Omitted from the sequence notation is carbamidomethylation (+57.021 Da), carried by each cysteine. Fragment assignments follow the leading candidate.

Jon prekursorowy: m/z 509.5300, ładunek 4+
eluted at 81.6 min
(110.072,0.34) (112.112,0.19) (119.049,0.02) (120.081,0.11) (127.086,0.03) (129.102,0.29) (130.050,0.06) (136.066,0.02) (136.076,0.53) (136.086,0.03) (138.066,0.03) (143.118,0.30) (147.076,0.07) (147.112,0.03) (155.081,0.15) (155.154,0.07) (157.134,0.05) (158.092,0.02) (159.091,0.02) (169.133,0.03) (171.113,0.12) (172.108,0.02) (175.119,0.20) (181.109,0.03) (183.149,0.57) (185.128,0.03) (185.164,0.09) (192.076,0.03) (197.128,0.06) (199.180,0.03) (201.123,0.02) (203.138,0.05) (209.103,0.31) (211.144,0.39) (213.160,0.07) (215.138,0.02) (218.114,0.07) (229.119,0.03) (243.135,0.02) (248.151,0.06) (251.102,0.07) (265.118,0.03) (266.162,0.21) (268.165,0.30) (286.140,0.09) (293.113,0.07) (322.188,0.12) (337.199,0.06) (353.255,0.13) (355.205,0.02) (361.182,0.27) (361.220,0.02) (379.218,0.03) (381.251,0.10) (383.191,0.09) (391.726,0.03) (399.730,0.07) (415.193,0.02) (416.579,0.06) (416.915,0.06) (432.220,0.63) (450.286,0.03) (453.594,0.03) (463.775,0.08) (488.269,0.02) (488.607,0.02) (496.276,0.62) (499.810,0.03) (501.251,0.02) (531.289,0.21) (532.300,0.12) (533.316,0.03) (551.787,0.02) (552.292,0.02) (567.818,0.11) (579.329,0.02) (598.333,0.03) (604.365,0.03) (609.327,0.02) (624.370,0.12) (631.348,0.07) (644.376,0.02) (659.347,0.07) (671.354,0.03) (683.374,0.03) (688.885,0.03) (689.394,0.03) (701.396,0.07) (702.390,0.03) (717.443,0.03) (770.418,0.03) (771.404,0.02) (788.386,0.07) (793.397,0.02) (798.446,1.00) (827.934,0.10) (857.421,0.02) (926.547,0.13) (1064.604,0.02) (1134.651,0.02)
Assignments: 175.119 (y1), 361.182 (y3), 432.220 (y4), 531.289 (y5), 644.376 (y6), 701.396 (y7), 798.446 (y8), 399.730 (y8^2), 926.547 (y9), 463.775 (y9^2), 532.300 (y10^2), 355.205 (y10^3), 1134.651 (y11), 567.818 (y11^2), 624.370 (y12^2), 416.579 (y12^3), 688.885 (y13^2), 770.418 (y14^2), 827.934 (y15^2), 552.292 (y15^3), 211.144 (b2), 268.165 (b3), 381.251 (b4), 496.276 (b5), 659.347 (b6), 788.386 (b7), 158.092 (y1-17), 415.193 (y4-17), 683.374 (y7-18), 112.112 (a1), 183.149 (a2), 353.255 (a4), 631.348 (a6), 127.086 (int(PG-28)), 143.118 (int(GL-28)), 155.081 (int(PG)), 157.134 (int(LA-28)), 171.113 (int(GL)), 181.109 (int(AH-28)), 185.128 (int(LA)), 185.164 (int(LV-28)), 201.123 (int(LD-28)), 209.103 (int(AH)), 213.160 (int(LV)), 215.138 (int(EL-28)), 229.119 (int(LD)), 243.135 (int(EL)), 265.118 (int(YE-28)), 266.162 (int(HK)), 286.140 (int(GLD)), 293.113 (int(YE)), 322.188 (int(LAH)), 337.199 (int(AHK)), 450.286 (int(LAHK)), 110.072 (H immonium), 136.076 (Y immonium), 416.915 (y12^3 13C)
Proposed peptides:
- (+26.02)-LAGLDYELAHKPGLVAGER 85%
Mods: an acetaldehyde adduct on the N-terminus; Monoisotopic mass: 2034.0898 Da; Matched intensity: 83%; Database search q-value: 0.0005; Protein: Signal peptide, CUB and EGF-like domain-containing protein 3 (SCUBE3, Q8IX30); Taxon: Homo sapiens; Neutral mass: 2034.091 Da

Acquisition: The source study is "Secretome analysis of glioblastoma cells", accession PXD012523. Species of origin: Homo sapiens. Sample conditions: strain: LN308 glioblastoma cell line; material: conditioned medium (secretome); medium: serum-free DMEM; extract: ethanol-precipitated proteins, tryptic digest. The enzyme used for digestion was trypsin. The instrument was Q Exactive, and the fragmentation method was HCD.